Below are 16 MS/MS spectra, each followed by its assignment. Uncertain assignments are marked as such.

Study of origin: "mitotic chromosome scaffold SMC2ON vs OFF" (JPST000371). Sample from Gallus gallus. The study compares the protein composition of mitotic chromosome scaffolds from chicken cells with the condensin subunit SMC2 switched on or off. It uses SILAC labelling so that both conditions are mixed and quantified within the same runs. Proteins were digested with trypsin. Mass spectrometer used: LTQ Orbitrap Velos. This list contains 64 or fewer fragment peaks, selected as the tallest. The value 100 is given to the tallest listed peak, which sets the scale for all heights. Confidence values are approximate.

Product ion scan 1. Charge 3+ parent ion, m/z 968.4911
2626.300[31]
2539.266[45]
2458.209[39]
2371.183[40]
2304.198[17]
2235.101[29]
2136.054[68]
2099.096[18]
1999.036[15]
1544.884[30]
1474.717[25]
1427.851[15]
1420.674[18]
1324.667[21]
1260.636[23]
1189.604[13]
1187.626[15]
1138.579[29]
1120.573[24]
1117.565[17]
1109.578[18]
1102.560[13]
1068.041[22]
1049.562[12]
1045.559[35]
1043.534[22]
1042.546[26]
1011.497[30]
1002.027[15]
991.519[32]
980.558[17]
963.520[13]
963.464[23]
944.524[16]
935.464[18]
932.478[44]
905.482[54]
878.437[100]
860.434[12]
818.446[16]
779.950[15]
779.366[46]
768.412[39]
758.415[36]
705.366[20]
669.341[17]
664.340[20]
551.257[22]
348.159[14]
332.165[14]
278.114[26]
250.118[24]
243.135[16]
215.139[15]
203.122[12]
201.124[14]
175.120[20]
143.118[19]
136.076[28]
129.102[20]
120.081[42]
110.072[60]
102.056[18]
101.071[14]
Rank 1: VMTLSHVLVTAC(cam)AMQAFHSLFSAQPR picked at isotope +1 (99%)
Modified residues: carbamidomethylation on C12
Protein: RRP12-like protein (RRP12, Q5ZKD5)
Residues: 336-361
Species: Gallus gallus
Neutral mass: 2902.451 Da (M+1 peak)
Stretches of unproven order: V1-T3, T10-Q15, F21-P25
Matched peaks: y1 +R 175.120, y6 705.366, y7 +L 818.446, y8 +S 905.482, y9 +H 1042.546, y10 +F 1189.604, y11 +A 1260.636, y18++ 1011.497, y19++ +L 1068.041, y20++ +V 1117.565, y21 +H 2371.183, y22 +S 2458.209, b3 +VMT 332.165, b6 +LSH 669.341, b7 +V 768.412, b9 +LV 980.558, a2 203.122, Imm-Q 101.071, Imm-H 110.072, Imm-F 120.081

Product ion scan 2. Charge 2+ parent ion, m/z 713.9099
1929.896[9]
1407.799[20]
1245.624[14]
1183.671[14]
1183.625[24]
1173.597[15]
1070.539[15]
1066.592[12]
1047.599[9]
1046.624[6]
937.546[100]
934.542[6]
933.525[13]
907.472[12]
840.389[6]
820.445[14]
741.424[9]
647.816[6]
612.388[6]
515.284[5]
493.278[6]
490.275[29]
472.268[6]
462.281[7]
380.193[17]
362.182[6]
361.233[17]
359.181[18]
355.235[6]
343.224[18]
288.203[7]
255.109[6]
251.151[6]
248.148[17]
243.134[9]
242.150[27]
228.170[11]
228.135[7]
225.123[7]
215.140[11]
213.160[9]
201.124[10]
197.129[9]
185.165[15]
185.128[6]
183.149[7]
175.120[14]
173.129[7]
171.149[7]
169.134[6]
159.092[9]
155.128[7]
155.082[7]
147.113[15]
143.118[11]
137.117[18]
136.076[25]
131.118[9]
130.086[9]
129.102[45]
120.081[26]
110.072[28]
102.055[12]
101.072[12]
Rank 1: ELHILTTLTQEK picked at isotope +1 (75%); alternatively anything else (25%)
Neutral mass: 1425.805 Da (M+1 peak)
Matched peaks: y1 +K 147.113, y7 820.445, y8 +L 933.525, y10 +HI 1183.671, b2 +EL 243.134, b3 +H 380.193, b4 +I 493.278, y1-H2O 129.102, y1-NH3 130.086, b2-H2O 225.123, b3-H2O 362.182, a1 102.055, a2 215.140, Imm-Q 101.072, Imm-H 110.072

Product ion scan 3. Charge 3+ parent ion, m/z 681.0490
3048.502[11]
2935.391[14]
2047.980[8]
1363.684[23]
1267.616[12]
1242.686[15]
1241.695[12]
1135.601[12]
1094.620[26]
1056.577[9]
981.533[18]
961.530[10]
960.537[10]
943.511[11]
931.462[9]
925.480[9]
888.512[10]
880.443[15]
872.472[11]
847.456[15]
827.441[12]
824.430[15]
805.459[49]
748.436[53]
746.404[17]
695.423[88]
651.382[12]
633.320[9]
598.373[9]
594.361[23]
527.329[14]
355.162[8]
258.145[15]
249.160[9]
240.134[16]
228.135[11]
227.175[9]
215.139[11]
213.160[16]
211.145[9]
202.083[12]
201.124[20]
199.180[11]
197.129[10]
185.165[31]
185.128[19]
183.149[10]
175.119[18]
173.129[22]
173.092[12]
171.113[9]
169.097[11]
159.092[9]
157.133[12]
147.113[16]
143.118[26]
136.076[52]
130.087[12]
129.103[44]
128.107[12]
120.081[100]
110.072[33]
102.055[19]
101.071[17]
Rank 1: ALLGLAEVSGPEVGPGPGAALR(+10) (90%)
Modified residues: a heavy SILAC label on R22
Protein: Protein HGH1 homolog (HGH1, A0A8V0Y6C7)
Residues: 52-73
Species: Gallus gallus
Neutral mass: 2040.125 Da
Stretches of unproven order: A1-L2, G4-V13, G18-R22
Matched peaks: y5++ 249.160, y6 +P 594.361, y7 +G 651.382, y8 +P 748.436, y9 +G 805.459, y19++ 872.472, b2 +AL 185.128, a2 157.133, Imm-E 102.055

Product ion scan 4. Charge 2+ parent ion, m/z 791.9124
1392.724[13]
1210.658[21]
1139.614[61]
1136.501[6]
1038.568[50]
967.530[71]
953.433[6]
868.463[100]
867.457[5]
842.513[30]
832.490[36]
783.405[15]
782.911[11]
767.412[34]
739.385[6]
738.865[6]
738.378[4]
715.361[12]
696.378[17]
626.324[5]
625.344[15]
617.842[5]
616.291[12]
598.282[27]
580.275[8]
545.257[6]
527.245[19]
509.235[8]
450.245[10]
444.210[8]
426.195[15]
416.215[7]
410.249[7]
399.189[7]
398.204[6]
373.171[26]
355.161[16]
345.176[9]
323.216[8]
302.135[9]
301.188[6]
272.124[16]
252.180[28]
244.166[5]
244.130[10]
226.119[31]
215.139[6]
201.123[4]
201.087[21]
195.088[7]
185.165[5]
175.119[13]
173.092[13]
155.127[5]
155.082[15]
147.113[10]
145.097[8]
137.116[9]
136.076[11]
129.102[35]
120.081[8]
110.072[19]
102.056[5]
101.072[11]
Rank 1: ATAEATAVTAASQSAPK(+8) (99%)
Modified residues: a heavy SILAC label on K17
Protein: High molecular mass nuclear antigen (O57580)
Residues: 181-197
Species: Gallus gallus
Neutral mass: 1581.810 Da
Stretches of unproven order: A1-T2, S12-Q13
Matched peaks: y1 +K(+8) 155.127, y2 +P 252.180, y3 +A 323.216, y4 +S 410.249, y6 +SQ 625.344, y7 +A 696.378, y8 +A 767.412, y9 +T 868.463, y10 +V 967.530, y11 +A 1038.568, y12 +T 1139.614, y13 +A 1210.658, b2 +AT 173.092, b3 +A 244.130, b4 +E 373.171, b5 +A 444.210, b6 +T 545.257, b7 +A 616.291, b8 +V 715.361, y1-H2O 137.116, y15-H2O 1392.724, b2-H2O 155.082, b3-H2O 226.119, b4-H2O 355.161, b5-H2O 426.195, b6-H2O 527.245, b7-H2O 598.282, a2 145.097, a4 345.176, a5 416.215, prec-H2O++ 782.911, prec-NH3++ 783.405, internal-AE 201.087, internal-VT 201.123, internal-AEA 272.124, internal-TAE 302.135, Imm-Q 101.072, Imm-E 102.056

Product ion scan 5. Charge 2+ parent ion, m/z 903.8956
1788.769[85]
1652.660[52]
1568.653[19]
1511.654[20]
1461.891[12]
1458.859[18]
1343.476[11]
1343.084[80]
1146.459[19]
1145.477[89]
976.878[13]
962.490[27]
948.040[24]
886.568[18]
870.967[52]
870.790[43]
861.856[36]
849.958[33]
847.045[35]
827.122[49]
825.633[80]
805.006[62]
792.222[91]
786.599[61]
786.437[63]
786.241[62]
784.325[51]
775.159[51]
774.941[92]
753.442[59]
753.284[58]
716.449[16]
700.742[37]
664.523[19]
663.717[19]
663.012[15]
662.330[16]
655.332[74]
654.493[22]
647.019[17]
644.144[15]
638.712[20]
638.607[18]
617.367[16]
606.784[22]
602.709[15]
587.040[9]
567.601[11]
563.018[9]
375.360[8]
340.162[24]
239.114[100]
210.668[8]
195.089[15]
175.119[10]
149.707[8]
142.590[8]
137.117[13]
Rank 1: THTGEK(+8)PYAC(cam)SHC(cam)DK(+8) (30%); alternatively anything else (70%)
Neutral mass: 1805.777 Da
Matched peaks: y9 1145.477, y13 1568.653, b2 +TH 239.114, b3 +T 340.162, b6 +GEK(+8) 662.330, b14 1652.660, y1-H2O 137.117

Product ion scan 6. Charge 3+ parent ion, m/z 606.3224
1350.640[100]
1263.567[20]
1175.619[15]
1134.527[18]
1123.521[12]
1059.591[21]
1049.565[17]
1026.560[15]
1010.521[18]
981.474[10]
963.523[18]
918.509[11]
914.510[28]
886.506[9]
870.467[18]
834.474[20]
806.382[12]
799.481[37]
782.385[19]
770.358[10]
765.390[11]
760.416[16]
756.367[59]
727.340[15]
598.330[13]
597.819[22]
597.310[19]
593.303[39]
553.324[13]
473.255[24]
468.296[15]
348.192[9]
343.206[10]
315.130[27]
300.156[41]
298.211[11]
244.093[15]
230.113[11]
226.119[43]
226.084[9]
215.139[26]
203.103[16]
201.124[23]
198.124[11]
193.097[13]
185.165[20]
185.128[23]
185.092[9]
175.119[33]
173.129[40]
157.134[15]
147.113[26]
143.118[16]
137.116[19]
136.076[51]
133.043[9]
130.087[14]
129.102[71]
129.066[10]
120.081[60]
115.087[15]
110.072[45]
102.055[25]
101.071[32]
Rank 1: HRGPGLAAGQLYSYPAR picked at isotope +3 (80%); alternatively anything else (20%)
Neutral mass: 1815.945 Da (M+3 peak)
Matched peaks: y1 +R 175.119, y3 +PA 343.206, y5 +SY 593.303, y6 +Y 756.367, b8 760.416, b10++ +GQ 473.255, Imm-Q 101.071, Imm-H 110.072, Imm-Y 136.076

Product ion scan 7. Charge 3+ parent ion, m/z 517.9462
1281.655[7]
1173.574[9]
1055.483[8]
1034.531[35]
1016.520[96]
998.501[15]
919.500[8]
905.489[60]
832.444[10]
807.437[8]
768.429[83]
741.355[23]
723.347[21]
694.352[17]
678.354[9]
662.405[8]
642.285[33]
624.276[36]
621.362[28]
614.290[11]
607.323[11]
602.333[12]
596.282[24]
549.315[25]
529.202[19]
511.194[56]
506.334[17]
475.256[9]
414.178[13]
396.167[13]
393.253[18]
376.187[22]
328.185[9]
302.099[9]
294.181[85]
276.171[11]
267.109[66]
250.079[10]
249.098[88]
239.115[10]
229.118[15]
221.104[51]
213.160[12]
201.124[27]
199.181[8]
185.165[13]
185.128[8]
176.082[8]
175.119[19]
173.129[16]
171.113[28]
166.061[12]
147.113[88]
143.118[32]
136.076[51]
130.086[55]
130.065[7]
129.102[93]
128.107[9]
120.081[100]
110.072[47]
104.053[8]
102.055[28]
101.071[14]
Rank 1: VAVLLLYHSSM(ox)SSK picked at isotope +1 (60%); alternatively anything else (40%)
Neutral mass: 1550.817 Da (M+1 peak)
Matched peaks: y1 +K 147.113, y9 1055.483, y11 +LL 1281.655, b2 +VA 171.113, y1-H2O 129.102, y1-NH3 130.086, a2 143.118, Imm-M 104.053, Imm-H 110.072, Imm-Y 136.076

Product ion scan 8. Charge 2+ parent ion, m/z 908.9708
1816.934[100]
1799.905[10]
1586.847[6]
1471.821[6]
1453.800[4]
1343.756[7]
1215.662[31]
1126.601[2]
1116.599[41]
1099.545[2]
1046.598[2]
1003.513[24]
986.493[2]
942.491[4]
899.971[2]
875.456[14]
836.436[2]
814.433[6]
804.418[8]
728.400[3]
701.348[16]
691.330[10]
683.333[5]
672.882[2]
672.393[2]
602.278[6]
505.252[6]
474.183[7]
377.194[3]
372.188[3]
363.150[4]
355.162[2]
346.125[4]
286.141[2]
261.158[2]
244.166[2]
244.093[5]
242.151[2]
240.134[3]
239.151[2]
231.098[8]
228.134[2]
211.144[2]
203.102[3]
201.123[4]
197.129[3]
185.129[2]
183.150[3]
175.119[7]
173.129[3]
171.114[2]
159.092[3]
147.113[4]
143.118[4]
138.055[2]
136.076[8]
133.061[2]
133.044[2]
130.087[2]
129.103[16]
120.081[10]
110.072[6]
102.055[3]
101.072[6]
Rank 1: TEDQKVIQALWQW(ox)R (90%)
Modified residues: oxidation on W13
Neutral mass: 1815.927 Da
Stretches of unproven order: T1-E2
Matched peaks: y1 +R 175.119, y2 +W(ox) 377.194, y3 +Q 505.252, y4 +W 691.330, y5 +L 804.418, y6 +A 875.456, y7 +Q 1003.513, y8 +I 1116.599, y9 +V 1215.662, y10 +K 1343.756, y11 +Q 1471.821, y12 +D 1586.847, b2 +TE 231.098, b3 +D 346.125, b4 +Q 474.183, b5 +K 602.278, b6 +V 701.348, b7 +I 814.433, b8 +Q 942.491, y7-NH3 986.493, b6-H2O 683.333, a2 203.102, prec-H2O++ 899.971, prec 1816.934, internal-AL 185.129, internal-IQ 242.151, internal-DQ 244.093, internal-DQK 372.188, Imm-Q 101.072, Imm-E 102.055, Imm-W 159.092

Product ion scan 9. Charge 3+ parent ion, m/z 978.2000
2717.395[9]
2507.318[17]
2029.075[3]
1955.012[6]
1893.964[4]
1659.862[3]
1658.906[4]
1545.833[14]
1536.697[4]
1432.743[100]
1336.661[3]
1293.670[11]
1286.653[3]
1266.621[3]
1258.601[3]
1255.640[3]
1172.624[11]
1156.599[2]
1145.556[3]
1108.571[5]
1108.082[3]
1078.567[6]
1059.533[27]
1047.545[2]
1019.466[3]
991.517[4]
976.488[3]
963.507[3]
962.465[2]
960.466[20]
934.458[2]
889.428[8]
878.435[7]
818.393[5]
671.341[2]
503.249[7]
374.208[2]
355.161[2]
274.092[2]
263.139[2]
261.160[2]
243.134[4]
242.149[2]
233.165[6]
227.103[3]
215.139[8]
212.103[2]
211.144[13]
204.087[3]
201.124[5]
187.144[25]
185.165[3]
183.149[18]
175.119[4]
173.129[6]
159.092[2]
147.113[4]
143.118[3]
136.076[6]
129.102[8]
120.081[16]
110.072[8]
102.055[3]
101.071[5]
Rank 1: TIPIYESVEAAVLLPEQGDFSQLGVKK picked at isotope +1 (90%)
Modified residues: none
Neutral mass: 2931.578 Da (M+1 peak)
Stretches of unproven order: T1-I2, P3-I4, S7-V8, E9-V12, P15-K26
Matched peaks: y1 +K 147.113, y13 1432.743, y14 +L 1545.833, y15 +L 1658.906, y19 2029.075, y21++ +SV 1108.082, y22++ +E 1172.624, y23 +Y 2507.318, y25 +PI 2717.395, b2 +TI 215.139, y1-H2O 129.102, b11-H2O 1156.599, b12-H2O 1255.640, b18-NH3 1893.964, a2 187.144, internal-IP-CO 183.149, internal-IP 211.144, internal-PE 227.103, internal-QL 242.149, internal-PEQ 355.161, internal-PIY 374.208, internal-PIYE 503.249, Imm-Q 101.071, Imm-E 102.055, Imm-F 120.081, Imm-Y 136.076

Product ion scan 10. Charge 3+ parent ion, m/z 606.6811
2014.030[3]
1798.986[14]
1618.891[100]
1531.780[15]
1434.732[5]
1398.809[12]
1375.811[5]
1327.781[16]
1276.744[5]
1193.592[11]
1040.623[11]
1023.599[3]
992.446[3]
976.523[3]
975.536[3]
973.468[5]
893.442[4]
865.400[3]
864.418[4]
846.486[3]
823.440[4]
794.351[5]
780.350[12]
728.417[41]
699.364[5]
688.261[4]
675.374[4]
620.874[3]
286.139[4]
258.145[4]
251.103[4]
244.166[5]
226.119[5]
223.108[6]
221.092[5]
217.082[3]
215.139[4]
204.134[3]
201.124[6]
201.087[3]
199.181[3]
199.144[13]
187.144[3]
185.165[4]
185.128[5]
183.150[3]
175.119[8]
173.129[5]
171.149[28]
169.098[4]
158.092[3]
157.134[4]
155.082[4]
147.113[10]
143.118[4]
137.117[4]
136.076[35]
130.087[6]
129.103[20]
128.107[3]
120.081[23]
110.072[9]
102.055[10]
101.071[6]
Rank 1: VVYGASSLPALLVESRR picked at isotope +1 (90%)
Modified residues: none
Protein: Centromere protein U (CENPU, Q2Z1W2)
Residues: 299-315
Species: Gallus gallus
Neutral mass: 1817.021 Da (M+1 peak)
Stretches of unproven order: S7-L8, P9-R16
Matched peaks: y1 +R 175.119, y9 1040.623, y11++ +SL 620.874, y12 +S 1327.781, y13 +A 1398.809, y14++ +G 728.417, y15 +Y 1618.891, b2 +VV 199.144, y1-NH3 158.092, y9-NH3 1023.599, a2 171.149, internal-AL-CO 157.134, internal-PA 169.098, internal-SL-CO 173.129, internal-AL 185.128, internal-SL 201.124, internal-ES 217.082, internal-YG 221.092, Imm-E 102.055, Imm-Y 136.076

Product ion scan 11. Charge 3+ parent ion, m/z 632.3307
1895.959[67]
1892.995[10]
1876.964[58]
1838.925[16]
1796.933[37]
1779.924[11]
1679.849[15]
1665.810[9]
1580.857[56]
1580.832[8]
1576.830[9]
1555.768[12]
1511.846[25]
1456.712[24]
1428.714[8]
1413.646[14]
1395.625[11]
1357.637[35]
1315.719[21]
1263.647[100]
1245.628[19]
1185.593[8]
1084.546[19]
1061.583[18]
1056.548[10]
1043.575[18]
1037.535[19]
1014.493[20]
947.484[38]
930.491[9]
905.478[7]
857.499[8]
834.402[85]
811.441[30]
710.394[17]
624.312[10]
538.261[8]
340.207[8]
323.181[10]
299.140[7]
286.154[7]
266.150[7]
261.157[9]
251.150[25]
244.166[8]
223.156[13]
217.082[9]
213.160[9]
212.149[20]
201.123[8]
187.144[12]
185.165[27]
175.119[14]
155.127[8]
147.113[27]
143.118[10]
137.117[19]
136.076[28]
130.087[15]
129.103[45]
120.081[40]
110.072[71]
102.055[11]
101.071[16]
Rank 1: FLR(+10)YEDIHTGDVVQGK(+8) (99%)
Modified residues: a heavy SILAC label on R3 and a heavy SILAC label on K16
Protein: Protein RRP5 homolog (PDCD11, A0A8V0ZNQ3)
Residues: 477-492
Species: Gallus gallus
Neutral mass: 1893.970 Da
Stretches of unproven order: F1-L2, R3-D6, G10-D11
Matched peaks: y1 +K(+8) 155.127, y2 +G 212.149, y3 +Q 340.207, y7 710.394, y8 +T 811.441, y10 +IH 1061.583, b2 +FL 261.157, b6 834.402, b7 +I 947.484, b8 +H 1084.546, b9 +T 1185.593, b11 +GD 1357.637, b12 +V 1456.712, b13 +V 1555.768, y1-H2O 137.117, y3-NH3 323.181, y9-H2O 930.491, y10-H2O 1043.575, a8 1056.548, a12 1428.714, Imm-Q 101.071, Imm-E 102.055, Imm-H 110.072, Imm-F 120.081, Imm-Y 136.076

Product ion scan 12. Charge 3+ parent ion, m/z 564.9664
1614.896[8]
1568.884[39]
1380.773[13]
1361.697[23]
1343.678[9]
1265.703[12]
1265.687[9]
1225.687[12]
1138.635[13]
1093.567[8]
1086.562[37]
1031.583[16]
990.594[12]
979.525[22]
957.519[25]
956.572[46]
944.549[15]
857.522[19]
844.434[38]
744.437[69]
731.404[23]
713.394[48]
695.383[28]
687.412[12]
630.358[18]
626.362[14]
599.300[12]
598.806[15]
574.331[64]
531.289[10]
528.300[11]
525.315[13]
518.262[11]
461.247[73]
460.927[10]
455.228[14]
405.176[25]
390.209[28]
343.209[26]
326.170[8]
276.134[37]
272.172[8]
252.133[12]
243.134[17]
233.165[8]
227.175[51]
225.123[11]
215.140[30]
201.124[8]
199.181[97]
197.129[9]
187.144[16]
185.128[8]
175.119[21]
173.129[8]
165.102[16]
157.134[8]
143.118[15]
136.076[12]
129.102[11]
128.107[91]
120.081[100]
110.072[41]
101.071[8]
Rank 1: unidentified
Neutral mass: 1691.877 Da

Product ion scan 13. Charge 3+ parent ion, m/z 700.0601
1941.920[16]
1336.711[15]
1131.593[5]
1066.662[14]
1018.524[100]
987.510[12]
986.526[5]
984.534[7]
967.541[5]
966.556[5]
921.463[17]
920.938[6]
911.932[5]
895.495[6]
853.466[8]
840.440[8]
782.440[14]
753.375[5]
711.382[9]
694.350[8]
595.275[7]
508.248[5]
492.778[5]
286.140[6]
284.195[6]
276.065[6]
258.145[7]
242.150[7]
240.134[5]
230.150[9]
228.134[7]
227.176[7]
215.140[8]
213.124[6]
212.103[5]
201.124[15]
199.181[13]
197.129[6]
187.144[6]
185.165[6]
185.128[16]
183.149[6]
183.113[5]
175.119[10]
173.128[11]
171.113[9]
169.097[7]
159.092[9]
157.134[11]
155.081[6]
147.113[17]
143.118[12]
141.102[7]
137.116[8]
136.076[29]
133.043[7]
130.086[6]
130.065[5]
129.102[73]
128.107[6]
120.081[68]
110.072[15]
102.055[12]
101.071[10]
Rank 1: LAPGLSQSVILPGGLVSMETK picked at isotope +1 (90%)
Modified residues: none
Protein: Transcription factor 20 (TCF20, A0A8V0Y6B2)
Residues: 910-930
Species: Gallus gallus
Neutral mass: 2097.158 Da (M+1 peak)
Stretches of unproven order: L1-A2, P3-V9, G13-L15, M18-T20
Matched peaks: y1 +K 147.113, y4 +MET 508.248, y5 +S 595.275, y6 +V 694.350, y9 +GGL 921.463, y10 +P 1018.524, y11 +L 1131.593, b2 +LA 185.128, b9 853.466, b10 +I 966.556, y1-H2O 129.102, y1-NH3 130.086, y2-H2O 230.150, a2 157.134, internal-PGG 212.103, internal-GGL 228.134, internal-GLS-H2O 240.134, internal-GLS 258.145, Imm-Q 101.071, Imm-E 102.055

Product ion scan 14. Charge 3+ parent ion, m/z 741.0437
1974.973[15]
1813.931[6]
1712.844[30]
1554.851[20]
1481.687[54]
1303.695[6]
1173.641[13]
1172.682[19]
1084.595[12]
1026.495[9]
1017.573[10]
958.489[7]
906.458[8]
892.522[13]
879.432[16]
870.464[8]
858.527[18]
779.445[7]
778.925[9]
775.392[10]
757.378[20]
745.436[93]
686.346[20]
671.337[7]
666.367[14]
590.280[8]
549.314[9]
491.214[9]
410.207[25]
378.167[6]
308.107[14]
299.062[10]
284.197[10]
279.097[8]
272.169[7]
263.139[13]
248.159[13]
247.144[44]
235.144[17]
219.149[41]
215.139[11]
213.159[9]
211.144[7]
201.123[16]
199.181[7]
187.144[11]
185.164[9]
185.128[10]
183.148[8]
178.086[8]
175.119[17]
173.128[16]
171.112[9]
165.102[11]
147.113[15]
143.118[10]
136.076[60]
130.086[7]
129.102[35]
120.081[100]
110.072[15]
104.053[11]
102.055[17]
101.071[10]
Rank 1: VFYVYDMMGGSIIPVHQVR(+10) (99%)
Modified residues: a heavy SILAC label on R19
Protein: U3 small nucleolar RNA-associated protein 18 homolog (UTP18, A0A8V1AGS5)
Residues: 275-293
Species: Gallus gallus
Neutral mass: 2220.109 Da
Stretches of unproven order: V1-F2, D6-M7, G9-I12, P14-V15, H16-Q17
Matched peaks: y1 +R(+10) 185.128, y2 +V 284.197, y4 +HQ 549.314, y6 +PV 745.436, y7 +I 858.527, y11 1172.682, y12 +M 1303.695, y14++ +DM 775.392, y15 +Y 1712.844, y16++ +V 906.458, y17 +Y 1974.973, b2 +VF 247.144, b3 +Y 410.207, a2 219.149, internal-SI-CO 173.128, internal-IP-CO 183.148, internal-SI 201.123, internal-IP 211.144, internal-YV-CO 235.144, internal-YV 263.139, internal-YD 279.097, internal-VYD 378.167, Imm-Q 101.071, Imm-M 104.053, Imm-H 110.072, Imm-F 120.081, Imm-Y 136.076

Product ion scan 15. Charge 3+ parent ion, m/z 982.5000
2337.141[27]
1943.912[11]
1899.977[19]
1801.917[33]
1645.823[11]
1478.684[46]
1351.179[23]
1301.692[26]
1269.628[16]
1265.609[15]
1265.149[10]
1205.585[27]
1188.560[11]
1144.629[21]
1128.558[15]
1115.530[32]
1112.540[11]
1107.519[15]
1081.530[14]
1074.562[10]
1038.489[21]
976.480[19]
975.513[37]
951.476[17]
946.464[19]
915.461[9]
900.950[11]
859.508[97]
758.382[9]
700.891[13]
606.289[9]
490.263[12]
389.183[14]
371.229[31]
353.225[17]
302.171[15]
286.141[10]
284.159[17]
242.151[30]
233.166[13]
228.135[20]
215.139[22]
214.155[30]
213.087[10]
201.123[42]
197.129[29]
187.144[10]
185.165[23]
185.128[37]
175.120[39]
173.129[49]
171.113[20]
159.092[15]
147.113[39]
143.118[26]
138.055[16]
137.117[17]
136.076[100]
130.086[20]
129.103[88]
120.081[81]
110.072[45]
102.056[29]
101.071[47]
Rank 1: ITENTAQYQGVVVYSM(ox)ADVPLGFGVAAK picked at isotope +1 (60%); alternatively anything else (40%)
Neutral mass: 2944.478 Da (M+1 peak)
Matched peaks: y1 +K 147.113, y9 859.508, y12 +ADV 1144.629, b2 +IT 215.139, b7 758.382, b11 1205.585, y1-H2O 129.103, y1-NH3 130.086, y2-NH3 201.123, y4-NH3 371.229, b2-H2O 197.129, b11-NH3 1188.560, a2 187.144, prec-NH3+++ 976.480, internal-GVA 228.135, internal-VAA 242.151, internal-ADV 286.141, Imm-Q 101.071, Imm-E 102.056, Imm-F 120.081, Imm-Y 136.076

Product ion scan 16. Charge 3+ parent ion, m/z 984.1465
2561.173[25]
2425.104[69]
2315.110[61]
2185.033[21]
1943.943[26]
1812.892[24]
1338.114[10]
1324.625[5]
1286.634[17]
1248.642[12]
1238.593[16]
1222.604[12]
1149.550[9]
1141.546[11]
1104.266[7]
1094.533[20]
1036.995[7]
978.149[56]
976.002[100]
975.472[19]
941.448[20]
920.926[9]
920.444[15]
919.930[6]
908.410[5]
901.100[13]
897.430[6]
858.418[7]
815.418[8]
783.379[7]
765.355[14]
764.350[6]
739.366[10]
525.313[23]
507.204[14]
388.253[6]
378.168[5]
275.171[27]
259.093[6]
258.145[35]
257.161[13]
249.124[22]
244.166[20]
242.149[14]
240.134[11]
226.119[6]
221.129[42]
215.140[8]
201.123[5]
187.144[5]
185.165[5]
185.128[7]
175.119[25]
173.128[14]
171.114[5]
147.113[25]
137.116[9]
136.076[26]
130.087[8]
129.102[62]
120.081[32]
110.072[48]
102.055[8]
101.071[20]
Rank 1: TFEEKEIESHLESAAHQETLDHIQK picked at isotope +1 (99%)
Modified residues: none
Protein: DBIRD complex subunit ZNF326 (ZNF326, Q5ZJ02)
Residues: 366-390
Species: Gallus gallus
Neutral mass: 2949.418 Da (M+1 peak)
Stretches of unproven order: T1-F2, S9-E12, S13-A15, Q17-D21
Matched peaks: y1 +K 147.113, y2 +Q 275.171, y3 +I 388.253, y4 +H 525.313, y10 1248.642, y13++ +SAA 739.366, y17 1943.943, y18++ +E 1036.995, y20 +EI 2315.110, y22++ +EK 1286.634, y23+++ +E 901.100, b2 +TF 249.124, b3 +E 378.168, b4 +E 507.204, b6 +KE 764.350, b16++ 919.930, b21 2425.104, b23++ +HI 1338.114, y1-H2O 129.102, y1-NH3 130.087, y2-H2O 257.161, y2-NH3 258.145, y9-NH3 1094.533, y16-NH3++ 920.444, y20-NH3++ 1149.550, a2 221.129, prec-NH3+++ 978.149, internal-TL-CO 187.144, internal-TL 215.140, internal-IQ 242.149, internal-EE 259.093, Imm-Q 101.071, Imm-E 102.055, Imm-H 110.072, Imm-F 120.081, b6 iso1 765.355